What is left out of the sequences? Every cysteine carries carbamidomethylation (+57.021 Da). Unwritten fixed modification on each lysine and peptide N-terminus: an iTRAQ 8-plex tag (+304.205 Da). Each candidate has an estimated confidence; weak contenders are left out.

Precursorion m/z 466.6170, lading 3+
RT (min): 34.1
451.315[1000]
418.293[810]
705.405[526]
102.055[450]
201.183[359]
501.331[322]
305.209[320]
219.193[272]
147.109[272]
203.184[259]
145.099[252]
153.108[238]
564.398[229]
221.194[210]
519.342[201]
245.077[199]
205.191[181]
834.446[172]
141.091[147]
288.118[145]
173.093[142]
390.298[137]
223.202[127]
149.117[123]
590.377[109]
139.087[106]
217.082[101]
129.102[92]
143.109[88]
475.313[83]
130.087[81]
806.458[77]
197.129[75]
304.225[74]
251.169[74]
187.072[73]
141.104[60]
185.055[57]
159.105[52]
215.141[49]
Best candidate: ITADELK (confidence 0.80); else LTADELK (confidence 0.20)
Leucine and isoleucine cannot be told apart here.
Precursor neutral mass: 1396.829 Da
Marked peaks, assuming the first:
immonium E 102.055
int. TA 173.093
int. AD 187.072
int. DE-CO 217.082
int. DE 245.077
int. TAD 288.118
whole tag 305.209
a1 390.298
b1 418.293
y1 451.315
b2-H2O 501.331
b2 519.342
y2 564.398
b3 590.377
b4 705.405
b5 834.446

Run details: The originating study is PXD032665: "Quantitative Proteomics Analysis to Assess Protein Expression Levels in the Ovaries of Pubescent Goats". The sample derives from Capra hircus. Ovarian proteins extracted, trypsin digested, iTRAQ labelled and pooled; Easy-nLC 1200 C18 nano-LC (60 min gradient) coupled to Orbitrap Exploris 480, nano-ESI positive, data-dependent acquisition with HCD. Recorded for this sample: strain: Anhui white goat; material: ovary; itraq mix: prepubertal and pubertal ovaries. Enzyme: trypsin.